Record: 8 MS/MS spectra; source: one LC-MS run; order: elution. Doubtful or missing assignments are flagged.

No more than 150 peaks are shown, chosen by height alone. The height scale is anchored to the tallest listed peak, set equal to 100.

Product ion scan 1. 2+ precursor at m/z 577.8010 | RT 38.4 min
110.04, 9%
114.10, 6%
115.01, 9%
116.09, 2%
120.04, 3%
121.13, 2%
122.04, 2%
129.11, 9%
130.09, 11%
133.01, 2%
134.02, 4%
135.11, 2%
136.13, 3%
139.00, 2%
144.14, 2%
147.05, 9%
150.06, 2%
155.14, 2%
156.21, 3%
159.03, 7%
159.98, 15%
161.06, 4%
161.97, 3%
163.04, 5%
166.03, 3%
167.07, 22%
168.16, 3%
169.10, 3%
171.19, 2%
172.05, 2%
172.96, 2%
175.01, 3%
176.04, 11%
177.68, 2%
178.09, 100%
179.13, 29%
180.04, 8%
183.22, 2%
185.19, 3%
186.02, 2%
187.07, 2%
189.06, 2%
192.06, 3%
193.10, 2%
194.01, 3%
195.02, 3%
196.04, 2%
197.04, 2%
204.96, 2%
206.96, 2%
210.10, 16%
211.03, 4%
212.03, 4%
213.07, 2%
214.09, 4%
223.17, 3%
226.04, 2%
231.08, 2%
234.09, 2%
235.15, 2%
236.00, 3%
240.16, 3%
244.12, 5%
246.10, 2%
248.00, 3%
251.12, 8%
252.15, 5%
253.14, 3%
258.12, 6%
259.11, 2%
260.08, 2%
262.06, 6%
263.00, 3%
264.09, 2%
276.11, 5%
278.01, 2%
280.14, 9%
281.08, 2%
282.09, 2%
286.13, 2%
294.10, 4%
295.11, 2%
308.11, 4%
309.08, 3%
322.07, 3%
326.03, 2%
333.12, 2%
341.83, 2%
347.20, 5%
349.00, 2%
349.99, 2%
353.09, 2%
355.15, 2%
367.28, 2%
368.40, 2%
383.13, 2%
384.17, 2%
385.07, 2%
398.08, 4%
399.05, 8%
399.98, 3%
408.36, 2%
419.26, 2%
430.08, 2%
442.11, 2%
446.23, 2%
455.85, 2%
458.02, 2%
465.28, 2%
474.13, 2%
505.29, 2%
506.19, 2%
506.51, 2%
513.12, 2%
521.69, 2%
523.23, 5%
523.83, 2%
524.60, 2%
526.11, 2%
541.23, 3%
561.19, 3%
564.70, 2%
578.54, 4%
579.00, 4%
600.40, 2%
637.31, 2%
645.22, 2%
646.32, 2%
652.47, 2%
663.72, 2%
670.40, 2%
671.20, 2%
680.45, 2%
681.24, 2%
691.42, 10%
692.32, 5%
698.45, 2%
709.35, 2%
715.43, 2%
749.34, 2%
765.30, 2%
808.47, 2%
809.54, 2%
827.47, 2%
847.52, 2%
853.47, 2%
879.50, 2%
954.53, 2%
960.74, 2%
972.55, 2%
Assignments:
147.05: y1 +K
276.11: y2 +E
347.20: y3 +A
446.23: y4 +V
308.11: b2 +[+57.0215]-HI
523.23: b4 +NT
808.47: b6 +WV
879.50: b7 +A
129.11: y1-18
130.09: y1-17
691.42: b5-18
167.07: a1
280.14: a2
110.04: immonium H
159.03: immonium W
Hits:
#1 [+57.0215]-HINTWVAEK: 0.60
#2 H[+57.0215]INTWVAEK: 0.10
The peaks do not settle the modification site.

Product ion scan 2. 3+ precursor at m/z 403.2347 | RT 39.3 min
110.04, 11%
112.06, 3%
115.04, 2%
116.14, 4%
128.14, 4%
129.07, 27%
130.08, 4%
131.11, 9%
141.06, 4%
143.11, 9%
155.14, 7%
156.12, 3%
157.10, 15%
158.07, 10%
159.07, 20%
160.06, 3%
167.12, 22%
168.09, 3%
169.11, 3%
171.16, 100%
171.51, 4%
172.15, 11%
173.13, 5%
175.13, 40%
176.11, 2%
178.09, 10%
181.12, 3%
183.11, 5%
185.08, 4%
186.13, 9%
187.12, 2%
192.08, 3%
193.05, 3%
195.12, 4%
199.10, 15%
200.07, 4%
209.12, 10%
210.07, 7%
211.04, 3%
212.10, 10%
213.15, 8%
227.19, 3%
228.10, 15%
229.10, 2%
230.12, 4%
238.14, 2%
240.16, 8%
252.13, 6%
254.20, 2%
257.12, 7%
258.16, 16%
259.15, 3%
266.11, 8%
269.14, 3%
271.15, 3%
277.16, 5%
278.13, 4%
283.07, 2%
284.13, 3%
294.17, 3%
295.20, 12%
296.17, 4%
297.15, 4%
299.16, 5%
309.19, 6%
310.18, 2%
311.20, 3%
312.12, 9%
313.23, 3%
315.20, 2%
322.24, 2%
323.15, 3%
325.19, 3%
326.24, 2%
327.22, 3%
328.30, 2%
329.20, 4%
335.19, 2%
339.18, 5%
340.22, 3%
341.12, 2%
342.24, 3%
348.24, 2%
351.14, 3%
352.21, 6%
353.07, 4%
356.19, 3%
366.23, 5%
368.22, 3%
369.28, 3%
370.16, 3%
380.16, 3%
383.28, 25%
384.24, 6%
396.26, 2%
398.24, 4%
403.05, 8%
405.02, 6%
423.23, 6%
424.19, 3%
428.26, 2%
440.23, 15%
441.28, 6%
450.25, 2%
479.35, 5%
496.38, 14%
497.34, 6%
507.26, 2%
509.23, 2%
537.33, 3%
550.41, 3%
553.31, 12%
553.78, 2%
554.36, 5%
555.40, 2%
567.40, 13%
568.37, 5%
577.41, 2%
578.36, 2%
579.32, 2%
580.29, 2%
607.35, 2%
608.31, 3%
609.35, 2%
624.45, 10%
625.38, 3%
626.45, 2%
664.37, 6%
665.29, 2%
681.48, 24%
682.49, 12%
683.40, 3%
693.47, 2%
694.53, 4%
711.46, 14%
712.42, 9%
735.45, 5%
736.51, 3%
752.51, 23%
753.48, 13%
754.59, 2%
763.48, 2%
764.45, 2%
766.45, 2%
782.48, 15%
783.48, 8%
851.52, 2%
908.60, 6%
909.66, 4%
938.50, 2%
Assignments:
175.13: y1 +R
383.28: y3 +AH
496.38: y4 +L
567.40: y5 +A
681.48: y6 +N
228.10: y6^3+
752.51: y7 +A
851.52: y8 +V
908.60: y9 +G
199.10: b2 +VV
295.20: y2-17
171.16: a2
312.12: y2 or b7-18^2+
110.04: immonium H
384.24: y3 iso1
497.34: y4 iso1
568.37: y5 iso1
682.49: y6 iso1
753.48: y7 iso1
909.66: y9 iso1
Hits:
#1 VVTGVANALAHR: 0.80
#2 VVAGVASALAH[+57.0215]R: 0.05
The evidence is split between these peptides.

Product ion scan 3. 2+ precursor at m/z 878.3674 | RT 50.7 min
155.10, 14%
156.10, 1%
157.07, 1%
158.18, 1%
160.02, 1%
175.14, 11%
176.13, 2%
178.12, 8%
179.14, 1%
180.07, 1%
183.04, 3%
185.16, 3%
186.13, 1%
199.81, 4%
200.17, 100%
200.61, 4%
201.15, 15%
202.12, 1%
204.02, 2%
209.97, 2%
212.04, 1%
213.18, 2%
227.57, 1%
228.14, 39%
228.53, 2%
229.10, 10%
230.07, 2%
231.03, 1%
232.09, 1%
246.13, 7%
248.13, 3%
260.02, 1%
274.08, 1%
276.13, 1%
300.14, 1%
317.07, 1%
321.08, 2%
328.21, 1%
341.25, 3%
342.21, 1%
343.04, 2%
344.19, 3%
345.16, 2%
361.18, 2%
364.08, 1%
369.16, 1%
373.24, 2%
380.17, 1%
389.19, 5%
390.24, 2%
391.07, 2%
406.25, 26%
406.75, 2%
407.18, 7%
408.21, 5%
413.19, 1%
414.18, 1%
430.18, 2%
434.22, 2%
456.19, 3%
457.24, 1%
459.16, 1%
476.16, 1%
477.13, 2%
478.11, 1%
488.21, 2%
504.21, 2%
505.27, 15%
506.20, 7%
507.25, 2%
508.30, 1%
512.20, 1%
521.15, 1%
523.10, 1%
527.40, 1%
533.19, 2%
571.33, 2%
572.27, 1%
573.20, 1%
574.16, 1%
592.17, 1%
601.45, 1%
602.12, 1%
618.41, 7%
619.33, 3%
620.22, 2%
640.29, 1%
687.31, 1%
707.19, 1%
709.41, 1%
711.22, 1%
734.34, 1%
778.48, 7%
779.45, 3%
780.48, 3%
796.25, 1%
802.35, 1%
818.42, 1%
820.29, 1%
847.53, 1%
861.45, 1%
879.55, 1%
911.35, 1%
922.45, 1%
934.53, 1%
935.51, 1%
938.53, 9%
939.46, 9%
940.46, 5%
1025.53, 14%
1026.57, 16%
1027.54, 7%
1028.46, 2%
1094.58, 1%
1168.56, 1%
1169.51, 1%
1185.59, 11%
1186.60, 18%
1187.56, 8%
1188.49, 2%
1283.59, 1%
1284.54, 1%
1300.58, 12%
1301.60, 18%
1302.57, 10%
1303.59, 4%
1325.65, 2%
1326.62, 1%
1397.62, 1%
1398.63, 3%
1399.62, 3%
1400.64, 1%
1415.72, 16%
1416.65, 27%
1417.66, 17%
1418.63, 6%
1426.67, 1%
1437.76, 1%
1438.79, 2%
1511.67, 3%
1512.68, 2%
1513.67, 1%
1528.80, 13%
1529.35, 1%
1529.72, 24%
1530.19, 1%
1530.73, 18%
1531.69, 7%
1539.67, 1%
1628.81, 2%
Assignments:
175.14: y1 +R
246.13: y2 +A
406.25: y3 +C[+57.0215]
505.27: y4 +V
618.41: y5 +L
778.48: y6 +C[+57.0215]
938.53: y7 +C[+57.0215]
1025.53: y8 +S
1185.59: y9 +C[+57.0215]
1300.58: y10 +D
1415.72: y11 +D
1528.80: y12 +L
228.14: b2 +[+57.0215]-AV
341.25: b3 +L
456.19: b4 +D
389.19: y3-17
1398.63: y11-17
1511.67: y12-17
200.17: a2
390.24: y3-17 iso1
457.24: b4 iso1
619.33: y5 iso1
779.45: y6 iso1
1399.62: y11-17 iso1
1512.68: y12-17 iso1
Hits:
#1 [+57.0215]-AVLDDC[+57.0215]SC[+57.0215]C[+57.0215]LVC[+57.0215]AR: 0.70

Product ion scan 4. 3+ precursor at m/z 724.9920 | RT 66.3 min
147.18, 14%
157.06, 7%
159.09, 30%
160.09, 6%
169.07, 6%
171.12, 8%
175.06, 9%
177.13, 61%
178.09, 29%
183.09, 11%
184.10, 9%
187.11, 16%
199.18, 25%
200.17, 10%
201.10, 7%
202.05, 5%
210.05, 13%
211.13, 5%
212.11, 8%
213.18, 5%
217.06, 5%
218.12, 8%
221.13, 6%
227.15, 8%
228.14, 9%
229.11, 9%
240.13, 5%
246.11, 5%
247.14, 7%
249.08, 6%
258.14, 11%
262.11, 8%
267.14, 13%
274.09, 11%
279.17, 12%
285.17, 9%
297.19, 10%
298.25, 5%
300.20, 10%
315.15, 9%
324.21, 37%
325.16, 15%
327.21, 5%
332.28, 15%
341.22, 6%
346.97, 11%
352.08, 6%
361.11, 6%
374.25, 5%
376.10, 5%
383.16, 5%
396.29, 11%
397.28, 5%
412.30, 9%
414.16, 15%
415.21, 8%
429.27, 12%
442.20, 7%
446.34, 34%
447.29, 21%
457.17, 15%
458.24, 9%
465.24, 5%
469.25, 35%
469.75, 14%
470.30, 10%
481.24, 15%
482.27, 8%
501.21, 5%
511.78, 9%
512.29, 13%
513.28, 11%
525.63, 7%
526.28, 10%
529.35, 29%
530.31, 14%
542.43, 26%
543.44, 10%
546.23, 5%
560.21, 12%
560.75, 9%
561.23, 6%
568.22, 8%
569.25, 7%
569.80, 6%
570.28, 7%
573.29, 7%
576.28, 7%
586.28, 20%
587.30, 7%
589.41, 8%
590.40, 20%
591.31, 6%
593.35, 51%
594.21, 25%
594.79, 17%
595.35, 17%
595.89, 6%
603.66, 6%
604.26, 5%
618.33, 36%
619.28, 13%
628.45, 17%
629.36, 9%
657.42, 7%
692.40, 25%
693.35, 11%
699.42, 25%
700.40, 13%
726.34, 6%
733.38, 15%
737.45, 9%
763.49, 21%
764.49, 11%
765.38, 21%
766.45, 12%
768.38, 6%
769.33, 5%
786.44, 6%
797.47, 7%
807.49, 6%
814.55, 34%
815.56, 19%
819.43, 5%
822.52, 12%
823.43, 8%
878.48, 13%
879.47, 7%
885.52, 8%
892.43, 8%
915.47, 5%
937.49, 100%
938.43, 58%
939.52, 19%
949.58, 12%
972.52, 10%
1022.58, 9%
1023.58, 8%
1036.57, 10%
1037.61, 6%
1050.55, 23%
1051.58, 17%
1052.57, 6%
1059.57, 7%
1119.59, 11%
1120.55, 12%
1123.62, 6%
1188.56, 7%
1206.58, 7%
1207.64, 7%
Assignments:
147.18: y1 +K
218.12: y2 +A
332.28: y3 +N
446.34: y4 +N
593.35: y5 +M[+15.9949]
692.40: y6 +V
763.49: y7 +A
878.48: y8 +D
949.58: y9 +A
1036.57: y10 +S
1123.62: y11 +S
481.24: b3 +[+57.0215]-FFE
618.33: b4 +H
765.38: b5 +F
822.52: b6 +G
937.49: b7 +D
469.25: b7^2+
1050.55: b8 +L
429.27: y4-17
576.28: y5-17
1119.59: b9-18
1206.58: b10-18
177.13: a1
324.21: a2
737.45: a5
1022.58: a8
594.21: y5 iso1
619.28: b4 iso1
693.35: y6 iso1
764.49: y7 iso1
766.45: b5 iso1
879.47: y8 iso1
938.43: b7 iso1
1037.61: y10 iso1
1051.58: b8 iso1
1207.64: b10-18 iso1
Hits:
#1 [+57.0215]-FFEHFGDLSSADAVM[+15.9949]NNAK: 0.60
#2 FFE[+57.0215]HFGDLSSADAVM[+15.9949]NNAK: 0.05
The peaks do not settle the modification site.

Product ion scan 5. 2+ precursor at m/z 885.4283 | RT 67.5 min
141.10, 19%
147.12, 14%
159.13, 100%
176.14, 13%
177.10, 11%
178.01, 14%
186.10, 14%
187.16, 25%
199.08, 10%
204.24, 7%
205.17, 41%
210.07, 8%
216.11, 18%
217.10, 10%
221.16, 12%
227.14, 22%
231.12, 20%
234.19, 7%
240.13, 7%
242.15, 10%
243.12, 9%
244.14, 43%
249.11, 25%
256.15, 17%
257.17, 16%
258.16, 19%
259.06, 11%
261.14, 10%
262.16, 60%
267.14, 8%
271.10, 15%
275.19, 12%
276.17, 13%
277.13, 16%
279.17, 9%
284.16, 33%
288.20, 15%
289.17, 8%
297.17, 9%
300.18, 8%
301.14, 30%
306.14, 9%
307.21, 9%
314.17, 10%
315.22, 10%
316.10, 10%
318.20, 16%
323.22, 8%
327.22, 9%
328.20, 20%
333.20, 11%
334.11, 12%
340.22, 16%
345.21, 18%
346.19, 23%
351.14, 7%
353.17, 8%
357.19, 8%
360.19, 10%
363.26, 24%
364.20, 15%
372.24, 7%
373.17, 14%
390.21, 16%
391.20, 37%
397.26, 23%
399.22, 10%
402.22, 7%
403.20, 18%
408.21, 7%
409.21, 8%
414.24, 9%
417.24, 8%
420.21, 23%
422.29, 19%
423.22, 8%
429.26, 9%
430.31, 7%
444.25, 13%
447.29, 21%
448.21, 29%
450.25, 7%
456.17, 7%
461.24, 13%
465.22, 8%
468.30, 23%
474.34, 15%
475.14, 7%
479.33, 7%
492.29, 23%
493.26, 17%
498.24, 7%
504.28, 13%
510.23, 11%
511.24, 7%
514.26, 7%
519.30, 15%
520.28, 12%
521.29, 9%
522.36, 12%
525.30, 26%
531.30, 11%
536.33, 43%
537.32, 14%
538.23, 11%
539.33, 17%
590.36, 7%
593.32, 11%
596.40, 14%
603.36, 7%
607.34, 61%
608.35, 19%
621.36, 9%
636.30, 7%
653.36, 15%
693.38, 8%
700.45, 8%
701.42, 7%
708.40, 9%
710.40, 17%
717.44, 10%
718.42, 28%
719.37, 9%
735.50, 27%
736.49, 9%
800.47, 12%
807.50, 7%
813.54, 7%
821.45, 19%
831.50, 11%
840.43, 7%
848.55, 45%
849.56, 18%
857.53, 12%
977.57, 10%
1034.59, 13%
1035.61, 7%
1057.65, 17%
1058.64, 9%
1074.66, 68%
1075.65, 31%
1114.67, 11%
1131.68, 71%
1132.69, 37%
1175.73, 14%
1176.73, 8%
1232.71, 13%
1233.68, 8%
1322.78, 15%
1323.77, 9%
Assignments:
147.12: y1 +K
275.19: y2 +Q
422.29: y3 +F
536.33: y4 +N
607.34: y5 +A
735.50: y6 +Q
848.55: y7 +L
1034.59: y8 +E[+57.0215]
1131.68: y9 +P
1232.71: y10 +T
205.17: b2 +FG
262.16: b3 +G
391.20: b4 +E
538.23: b5 +F
258.16: y2-17
519.30: y4-17
590.36: y5-17
717.44: y6-18
831.50: y7-17
187.16: b2-18
244.14: b3-18
373.17: b4-18
621.36: b6-18
234.19: a3
363.26: a4
718.42: b7-18 or y6-17
537.32: y4 iso1
608.35: y5 iso1
736.49: y6 iso1
849.56: y7 iso1
1132.69: y9 iso1
1233.68: y10 iso1
Hits:
#1 FGGEFTPE[+57.0215]LQANFQK: 0.55
#2 FGGE[+57.0215]FTPELQANFQK: 0.05
The peaks do not settle the modification site.

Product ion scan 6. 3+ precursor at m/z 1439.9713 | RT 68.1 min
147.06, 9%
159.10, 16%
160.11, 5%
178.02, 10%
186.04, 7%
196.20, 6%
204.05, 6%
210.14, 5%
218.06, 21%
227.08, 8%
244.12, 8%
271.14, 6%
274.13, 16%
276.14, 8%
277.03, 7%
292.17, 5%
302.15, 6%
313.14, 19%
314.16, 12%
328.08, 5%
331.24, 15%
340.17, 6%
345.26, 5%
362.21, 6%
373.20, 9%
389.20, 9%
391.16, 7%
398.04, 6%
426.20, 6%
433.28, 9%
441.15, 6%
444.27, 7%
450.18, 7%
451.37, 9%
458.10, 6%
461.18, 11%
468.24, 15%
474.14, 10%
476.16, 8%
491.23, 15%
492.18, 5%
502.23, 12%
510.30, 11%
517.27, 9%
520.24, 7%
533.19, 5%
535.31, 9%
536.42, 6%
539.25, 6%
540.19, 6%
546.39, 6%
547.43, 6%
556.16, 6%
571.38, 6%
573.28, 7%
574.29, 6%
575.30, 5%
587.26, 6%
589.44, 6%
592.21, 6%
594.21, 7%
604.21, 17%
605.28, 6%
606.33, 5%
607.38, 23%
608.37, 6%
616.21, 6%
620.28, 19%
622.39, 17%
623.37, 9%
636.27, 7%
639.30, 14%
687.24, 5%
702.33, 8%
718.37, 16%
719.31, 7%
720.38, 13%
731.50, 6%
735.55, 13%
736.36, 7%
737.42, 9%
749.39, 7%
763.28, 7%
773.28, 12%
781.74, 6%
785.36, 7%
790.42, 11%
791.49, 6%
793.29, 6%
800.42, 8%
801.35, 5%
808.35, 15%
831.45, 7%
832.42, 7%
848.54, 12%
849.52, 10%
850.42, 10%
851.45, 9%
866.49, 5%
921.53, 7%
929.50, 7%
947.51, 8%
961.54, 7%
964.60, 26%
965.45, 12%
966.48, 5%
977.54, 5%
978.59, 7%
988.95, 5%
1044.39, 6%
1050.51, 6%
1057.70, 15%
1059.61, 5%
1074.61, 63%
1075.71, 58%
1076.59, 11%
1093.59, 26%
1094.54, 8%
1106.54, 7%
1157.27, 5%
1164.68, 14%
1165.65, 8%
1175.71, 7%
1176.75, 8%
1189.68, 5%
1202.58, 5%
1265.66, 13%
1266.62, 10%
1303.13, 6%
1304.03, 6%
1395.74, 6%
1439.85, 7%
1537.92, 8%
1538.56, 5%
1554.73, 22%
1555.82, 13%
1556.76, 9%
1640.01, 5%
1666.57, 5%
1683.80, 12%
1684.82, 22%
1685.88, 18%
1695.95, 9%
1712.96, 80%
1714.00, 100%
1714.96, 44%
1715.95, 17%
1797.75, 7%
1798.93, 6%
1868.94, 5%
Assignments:
147.06: y1 +K
218.06: y2 +A
331.24: y3 +I
491.23: y4 +C[+57.0215]
620.28: y5 +E
749.39: y6 +E
850.42: y7 +T
964.60: y8 +N
1093.59: y9 +E
1164.68: y10 +A
1265.66: y11 +T
1554.73: y13 +C[+57.0215]E
1683.80: y14 +E
313.14: y3-18
159.10: immonium W
492.18: y4 iso1
1094.54: y9 iso1
1165.65: y10 iso1
1266.62: y11 iso1
1555.82: y13 iso1
Hits:
#1 WC[+57.0215]AIGHQERTKC[+57.0215]DQWSGFSGGAIEC[+57.0215]ETAENTEEC[+57.0215]IAK via the M+2 peak: 0.85

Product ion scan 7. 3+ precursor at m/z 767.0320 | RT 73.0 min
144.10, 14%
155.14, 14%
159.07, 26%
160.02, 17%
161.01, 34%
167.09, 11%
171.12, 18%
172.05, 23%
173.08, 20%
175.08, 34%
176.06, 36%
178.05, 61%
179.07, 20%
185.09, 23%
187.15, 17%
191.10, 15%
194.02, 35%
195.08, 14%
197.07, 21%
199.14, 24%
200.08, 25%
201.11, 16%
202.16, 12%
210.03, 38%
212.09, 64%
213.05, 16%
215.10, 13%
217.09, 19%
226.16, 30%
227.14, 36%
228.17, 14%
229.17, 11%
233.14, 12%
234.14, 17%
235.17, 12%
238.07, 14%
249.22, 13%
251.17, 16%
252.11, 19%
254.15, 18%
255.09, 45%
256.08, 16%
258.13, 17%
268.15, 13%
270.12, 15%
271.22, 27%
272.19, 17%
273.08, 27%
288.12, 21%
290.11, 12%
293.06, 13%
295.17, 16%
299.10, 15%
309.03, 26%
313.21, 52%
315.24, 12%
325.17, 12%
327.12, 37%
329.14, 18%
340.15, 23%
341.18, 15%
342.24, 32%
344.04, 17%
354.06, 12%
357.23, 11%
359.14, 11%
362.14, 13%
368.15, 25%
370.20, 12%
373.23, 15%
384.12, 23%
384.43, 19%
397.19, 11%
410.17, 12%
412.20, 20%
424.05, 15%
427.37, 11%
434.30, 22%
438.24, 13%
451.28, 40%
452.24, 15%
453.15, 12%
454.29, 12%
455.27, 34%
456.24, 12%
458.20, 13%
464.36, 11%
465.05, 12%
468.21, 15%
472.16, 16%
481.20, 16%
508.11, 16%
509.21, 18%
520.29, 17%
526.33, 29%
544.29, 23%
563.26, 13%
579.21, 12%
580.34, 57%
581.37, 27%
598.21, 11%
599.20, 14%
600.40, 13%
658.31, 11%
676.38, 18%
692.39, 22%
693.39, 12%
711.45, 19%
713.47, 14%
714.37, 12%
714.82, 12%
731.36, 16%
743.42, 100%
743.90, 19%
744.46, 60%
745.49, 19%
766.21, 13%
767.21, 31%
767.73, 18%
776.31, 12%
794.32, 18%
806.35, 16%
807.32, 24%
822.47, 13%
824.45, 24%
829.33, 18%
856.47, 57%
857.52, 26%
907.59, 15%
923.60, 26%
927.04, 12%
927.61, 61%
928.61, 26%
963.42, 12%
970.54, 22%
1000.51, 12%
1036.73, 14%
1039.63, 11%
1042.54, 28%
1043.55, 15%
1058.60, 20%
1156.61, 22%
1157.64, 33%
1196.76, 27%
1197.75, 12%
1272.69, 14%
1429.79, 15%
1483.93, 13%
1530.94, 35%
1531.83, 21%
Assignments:
175.08: y1 +R
451.28: y3 +YL
226.16: y3^2+
580.34: y4 +E
743.42: y5 +Y
856.47: y6 +L
927.61: y7 +A
1042.54: y8 +D
1156.61: y9 +N
172.05: b2 +[+57.0215]-GG
273.08: b3 +T
544.29: b6 +LGT
271.22: y2-17
434.30: y3-17
255.09: b3-18
526.33: b6-18
455.27: b10-18^2+
144.10: a2
464.36: b10^2+ or y7^2+
452.24: y3 iso1
581.37: y4 iso1
857.52: y6 iso1
928.61: y7 iso1
1043.55: y8 iso1
Hits:
#1 [+57.0215]-GGTLGTPQTGSENDALYEYLR: 0.70

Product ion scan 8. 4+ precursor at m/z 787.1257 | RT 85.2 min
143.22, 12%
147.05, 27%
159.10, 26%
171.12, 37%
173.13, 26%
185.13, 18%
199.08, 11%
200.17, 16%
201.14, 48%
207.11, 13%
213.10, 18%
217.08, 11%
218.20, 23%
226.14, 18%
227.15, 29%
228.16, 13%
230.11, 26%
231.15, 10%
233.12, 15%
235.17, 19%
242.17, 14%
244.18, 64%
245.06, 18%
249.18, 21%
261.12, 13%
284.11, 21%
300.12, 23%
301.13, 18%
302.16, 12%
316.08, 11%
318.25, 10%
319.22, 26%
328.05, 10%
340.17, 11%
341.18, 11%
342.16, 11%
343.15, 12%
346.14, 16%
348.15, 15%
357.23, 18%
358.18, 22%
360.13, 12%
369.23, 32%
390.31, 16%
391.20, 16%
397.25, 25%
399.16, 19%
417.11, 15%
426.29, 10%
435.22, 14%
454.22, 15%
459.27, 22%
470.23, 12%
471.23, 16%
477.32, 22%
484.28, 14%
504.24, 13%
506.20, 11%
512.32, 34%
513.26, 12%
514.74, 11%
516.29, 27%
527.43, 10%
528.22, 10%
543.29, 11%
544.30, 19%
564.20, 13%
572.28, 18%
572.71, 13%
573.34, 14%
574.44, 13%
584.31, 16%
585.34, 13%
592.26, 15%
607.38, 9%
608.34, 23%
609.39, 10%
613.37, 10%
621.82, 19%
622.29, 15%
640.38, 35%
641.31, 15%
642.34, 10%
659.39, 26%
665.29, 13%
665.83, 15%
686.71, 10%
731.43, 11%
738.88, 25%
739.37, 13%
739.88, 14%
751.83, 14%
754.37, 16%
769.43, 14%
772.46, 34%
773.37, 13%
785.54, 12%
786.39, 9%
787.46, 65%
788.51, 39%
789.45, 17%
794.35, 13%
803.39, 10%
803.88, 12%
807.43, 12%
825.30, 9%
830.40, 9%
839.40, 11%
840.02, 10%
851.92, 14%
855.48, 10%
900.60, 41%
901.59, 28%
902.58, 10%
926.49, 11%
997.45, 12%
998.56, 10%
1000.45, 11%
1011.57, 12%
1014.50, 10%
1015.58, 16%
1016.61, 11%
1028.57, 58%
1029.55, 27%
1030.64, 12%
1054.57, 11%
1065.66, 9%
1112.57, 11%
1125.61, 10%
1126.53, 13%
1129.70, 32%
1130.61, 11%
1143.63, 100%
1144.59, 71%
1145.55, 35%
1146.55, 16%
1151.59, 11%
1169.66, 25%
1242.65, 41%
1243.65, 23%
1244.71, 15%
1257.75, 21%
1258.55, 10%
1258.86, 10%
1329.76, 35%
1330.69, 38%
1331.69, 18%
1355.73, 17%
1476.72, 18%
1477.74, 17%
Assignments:
147.05: y1 +K
218.20: y2 +A
319.22: y3 +T
390.31: y4 +A
477.32: y5 +S
608.34: y6 +M
1242.65: y12
1329.76: y13 +S
1476.72: y14 +F
738.88: y14^2+
803.39: y15^2+ +E
244.18: b2 +KD
341.18: b3 +P
171.12: b3^2+
470.23: b4 +E
527.43: b5 +G
640.38: b6 +L
900.60: b8 +FL
1257.75: b11 +QDN
226.14: b2-18
769.43: b7-18
1011.57: b9-17 or y10-17
1028.57: y10 or b9
1125.61: b10-18 or y11-18
1126.53: y11-17 or b10-17
1143.63: y11 or b10
609.39: y6 iso1
641.31: b6 iso1
901.59: b8 iso1
1243.65: y12 iso1
1258.55: b11 iso1
1477.74: y14 iso1
Hits:
#1 KDPEGLFLQDNIVAEFSVDEN[-17.0265]GHMSATAK: 0.70

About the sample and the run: The proteins underwent trypsin digestion. The spectra were recorded with HCD fragmentation. The fragment scans are low resolution (about ±0.5 m/z).